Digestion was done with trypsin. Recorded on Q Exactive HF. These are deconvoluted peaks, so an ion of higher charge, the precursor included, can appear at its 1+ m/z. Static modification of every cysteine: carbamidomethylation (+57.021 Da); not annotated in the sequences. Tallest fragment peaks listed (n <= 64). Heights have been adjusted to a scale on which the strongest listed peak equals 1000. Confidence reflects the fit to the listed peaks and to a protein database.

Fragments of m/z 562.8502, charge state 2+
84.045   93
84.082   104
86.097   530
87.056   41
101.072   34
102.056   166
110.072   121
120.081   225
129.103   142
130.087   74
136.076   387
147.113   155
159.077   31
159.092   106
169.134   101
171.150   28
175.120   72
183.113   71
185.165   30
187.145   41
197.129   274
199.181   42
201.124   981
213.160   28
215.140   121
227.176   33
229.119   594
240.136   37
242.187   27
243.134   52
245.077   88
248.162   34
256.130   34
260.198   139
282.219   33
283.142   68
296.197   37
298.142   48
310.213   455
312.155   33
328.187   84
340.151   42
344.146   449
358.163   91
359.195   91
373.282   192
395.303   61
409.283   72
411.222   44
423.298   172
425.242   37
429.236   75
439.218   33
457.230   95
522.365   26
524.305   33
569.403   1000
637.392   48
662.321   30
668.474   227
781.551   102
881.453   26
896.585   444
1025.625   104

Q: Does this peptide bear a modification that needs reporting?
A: Negative.

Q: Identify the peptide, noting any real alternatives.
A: VEDLVPVILK, 0.99

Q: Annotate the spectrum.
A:
imm E-18 84.045
imm K-17 84.082
imm L/I 86.097
imm E 102.056
y1-18 129.103
y1-17 130.087
y1 147.113
int VP-28 169.134
int LV-28 185.165
int VP 197.129
int IL-28 199.181
a2 201.124
int LV 213.160
int IL 227.176
b2 229.119
y2-18 242.187
int ED 245.077
y2 260.198
int VPV 296.197
int LVP 310.213
int DLV 328.187
int EDL-18 340.151
b3 344.146
int EDL 358.163
y3 373.282
int LVPV 409.283
int PVIL 423.298
int DLVP 425.242
a4 429.236
b4-18 439.218
b4 457.230
y5 569.403
y6 668.474
y7 781.551
y8 896.585
y9 1025.625

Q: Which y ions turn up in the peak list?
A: y1, y2, y3, y5, y6, y7, y8 and y9.